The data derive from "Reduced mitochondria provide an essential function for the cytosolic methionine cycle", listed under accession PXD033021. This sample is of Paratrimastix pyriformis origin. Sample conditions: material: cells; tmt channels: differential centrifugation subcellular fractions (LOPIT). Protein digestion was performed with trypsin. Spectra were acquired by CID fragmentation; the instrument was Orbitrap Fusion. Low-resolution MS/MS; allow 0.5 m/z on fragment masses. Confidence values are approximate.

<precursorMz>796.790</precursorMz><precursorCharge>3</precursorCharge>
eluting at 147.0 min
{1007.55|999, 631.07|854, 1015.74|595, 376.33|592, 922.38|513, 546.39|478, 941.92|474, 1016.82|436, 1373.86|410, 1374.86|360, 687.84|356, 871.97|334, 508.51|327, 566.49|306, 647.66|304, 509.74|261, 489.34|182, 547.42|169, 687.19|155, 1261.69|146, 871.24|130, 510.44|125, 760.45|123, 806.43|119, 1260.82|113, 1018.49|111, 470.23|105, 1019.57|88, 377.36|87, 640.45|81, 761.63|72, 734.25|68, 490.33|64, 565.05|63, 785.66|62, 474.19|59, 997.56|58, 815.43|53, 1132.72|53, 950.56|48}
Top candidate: (+229.16)-GGGFGEVNALEIPSAITGIK(+229.16) (confidence 90%)
Elemental formula: C102[13C]8H180N24[15N]2O32 | Calculated monoisotopic mass: 2387.3466 Da | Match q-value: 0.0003 | Protein: Trehalase (PAPYR_6111, A0ABQ8UFV5) | Location: 645-664 | Measured neutral mass: 2387.348 Da | Residues whose order the peaks leave open: G1-E6, V7-A9, P13-A15
What each peak is:
376.33	y1
377.36	y1+i
489.34	y2
490.33	y2+i
508.51	y8^2
546.39	y3
547.42	y3+i
565.05	y9^2
566.49	b10^2
631.07	b11^2
647.66	y4
687.84	b12^2
734.25	b6
760.45	y5
761.63	y5+i
871.97	b16^2
922.38	b17^2
950.56	b18^2
997.56	y8-H2O
1007.55	b19^2
1015.74	y8
1016.82	y8+i
1018.49	b9
1019.57	b9+i
1260.82	b11
1373.86	b12
1374.86	b12+i